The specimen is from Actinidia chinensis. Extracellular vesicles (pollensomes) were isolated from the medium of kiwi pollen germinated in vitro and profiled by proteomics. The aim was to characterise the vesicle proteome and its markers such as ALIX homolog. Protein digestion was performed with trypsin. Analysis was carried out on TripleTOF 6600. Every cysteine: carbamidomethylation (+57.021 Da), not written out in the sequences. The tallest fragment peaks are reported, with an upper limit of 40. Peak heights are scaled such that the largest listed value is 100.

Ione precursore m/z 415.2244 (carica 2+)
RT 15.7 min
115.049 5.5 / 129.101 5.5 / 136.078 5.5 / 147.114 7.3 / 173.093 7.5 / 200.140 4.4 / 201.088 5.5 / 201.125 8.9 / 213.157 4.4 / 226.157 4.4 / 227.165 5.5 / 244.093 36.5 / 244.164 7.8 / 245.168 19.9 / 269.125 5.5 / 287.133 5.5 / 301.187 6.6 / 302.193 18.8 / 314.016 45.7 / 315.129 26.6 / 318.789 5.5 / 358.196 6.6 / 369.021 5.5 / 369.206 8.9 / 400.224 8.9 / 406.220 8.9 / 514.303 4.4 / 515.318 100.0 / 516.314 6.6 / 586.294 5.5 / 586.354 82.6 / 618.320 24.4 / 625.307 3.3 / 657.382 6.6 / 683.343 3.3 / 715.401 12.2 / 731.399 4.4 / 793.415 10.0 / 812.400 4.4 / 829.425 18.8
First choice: NEASPALK
Chance of being right: 95%
Chemical formula: C35H60N10O13
Theoretical neutral mass: 828.4341 Da
Precursor error: +0.1 ppm
Annotation: 129.101 (y1-H2O), 147.114 (y1), 173.093 (EA-CO internal), 201.088 (EA internal), 244.093 (b2), 287.133 (a3), 315.129 (b3), 358.196 (y7++), 406.220 (p-H2O++), 515.318 (y5), 586.354 (y6), 683.343 (b7), 715.401 (y7)